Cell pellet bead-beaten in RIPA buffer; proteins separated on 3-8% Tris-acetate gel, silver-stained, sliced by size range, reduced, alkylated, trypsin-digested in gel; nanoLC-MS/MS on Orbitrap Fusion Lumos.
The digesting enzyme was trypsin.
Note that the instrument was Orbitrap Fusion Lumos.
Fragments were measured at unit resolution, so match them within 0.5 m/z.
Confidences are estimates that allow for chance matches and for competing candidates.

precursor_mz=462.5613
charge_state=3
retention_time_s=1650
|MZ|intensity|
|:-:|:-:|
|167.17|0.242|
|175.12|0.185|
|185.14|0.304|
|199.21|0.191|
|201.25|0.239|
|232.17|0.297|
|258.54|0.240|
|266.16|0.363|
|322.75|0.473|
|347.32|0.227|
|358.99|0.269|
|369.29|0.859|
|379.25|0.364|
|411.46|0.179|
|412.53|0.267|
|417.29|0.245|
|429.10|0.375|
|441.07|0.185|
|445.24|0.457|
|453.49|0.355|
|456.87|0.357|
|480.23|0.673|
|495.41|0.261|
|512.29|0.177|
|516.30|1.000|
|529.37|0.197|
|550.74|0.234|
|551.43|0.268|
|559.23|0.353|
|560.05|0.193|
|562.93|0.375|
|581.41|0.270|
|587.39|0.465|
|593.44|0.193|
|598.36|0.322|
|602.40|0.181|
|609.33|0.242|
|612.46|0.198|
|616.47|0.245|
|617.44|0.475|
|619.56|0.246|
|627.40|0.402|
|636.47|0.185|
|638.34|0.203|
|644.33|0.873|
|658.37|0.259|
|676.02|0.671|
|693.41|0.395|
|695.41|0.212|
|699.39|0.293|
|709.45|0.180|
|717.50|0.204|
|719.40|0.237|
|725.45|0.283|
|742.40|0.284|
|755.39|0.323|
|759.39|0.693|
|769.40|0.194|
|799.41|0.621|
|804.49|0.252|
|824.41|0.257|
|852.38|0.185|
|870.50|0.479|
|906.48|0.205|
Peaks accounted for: 516.30 -> y4, 644.33 -> y6, 369.29 -> y3, 759.39 -> y7, 480.23 -> b4, 799.41 -> b7, 870.50 -> b8, 322.75 -> y6(2+), 587.39 -> y5, 627.40 -> b5, 379.25 -> b3, 266.16 -> b2, 456.87 -> p-H2O(3+), 185.14 -> y3(2+), 232.17 -> y2, 742.40 -> b6, 167.17 -> a1, 609.33 -> b5-H2O, 906.48 -> y8, 175.12 -> y1
Top hit: H(cam)AITFDGAFHGR
Certainty: 40%
Other contenders: (cam)-HAITFDGAFHGR [30%]; other [30%]
The doubt is over which residue is modified.
Precursor neutral mass: 1384.662 Da